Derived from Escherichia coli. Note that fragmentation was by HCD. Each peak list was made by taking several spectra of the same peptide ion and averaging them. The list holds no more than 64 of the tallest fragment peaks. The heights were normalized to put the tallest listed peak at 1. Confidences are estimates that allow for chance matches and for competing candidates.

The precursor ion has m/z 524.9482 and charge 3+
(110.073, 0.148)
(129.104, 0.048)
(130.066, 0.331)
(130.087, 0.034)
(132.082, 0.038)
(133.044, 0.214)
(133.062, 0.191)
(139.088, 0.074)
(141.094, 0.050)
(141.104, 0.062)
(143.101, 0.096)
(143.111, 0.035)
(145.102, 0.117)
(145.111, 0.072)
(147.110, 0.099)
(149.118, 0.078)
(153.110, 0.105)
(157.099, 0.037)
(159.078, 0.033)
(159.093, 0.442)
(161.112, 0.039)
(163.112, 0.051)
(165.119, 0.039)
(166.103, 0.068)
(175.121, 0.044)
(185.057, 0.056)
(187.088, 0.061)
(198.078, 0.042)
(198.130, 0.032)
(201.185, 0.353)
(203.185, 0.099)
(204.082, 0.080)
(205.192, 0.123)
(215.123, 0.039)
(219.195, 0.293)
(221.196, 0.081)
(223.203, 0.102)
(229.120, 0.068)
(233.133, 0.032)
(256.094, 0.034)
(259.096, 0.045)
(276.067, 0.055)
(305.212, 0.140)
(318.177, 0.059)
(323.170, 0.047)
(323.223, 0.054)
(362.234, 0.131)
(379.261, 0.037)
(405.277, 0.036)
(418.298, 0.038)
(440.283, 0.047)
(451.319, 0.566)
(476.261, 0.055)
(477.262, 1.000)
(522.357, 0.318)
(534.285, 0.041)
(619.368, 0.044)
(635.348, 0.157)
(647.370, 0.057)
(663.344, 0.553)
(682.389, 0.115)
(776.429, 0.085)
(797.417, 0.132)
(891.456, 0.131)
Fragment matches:
477.262  b2+
451.319  y1+
663.344  b3+
159.093  immonium W
522.357  y2+
133.044  immonium C(cam)
635.348  a3+
305.212  whole tag
797.417  y4+
891.456  b5+
362.234  b1+
682.389  y3+
776.429  b4+
229.120  internal LD
276.067  internal DC[Carbamidomethyl]
Sequences that fit:
#1 [iTRAQ8plex]-GDWLDC[Carbamidomethyl]AK[iTRAQ8plex] (99%)
Elemental formula: C55[13C]14H109N17[15N]2O20S
Protein match: ATP-dependent 6-phosphofructokinase isozyme 1 (pfkA, P0A796)
Position in protein: 310-317
Taxon: Escherichia coli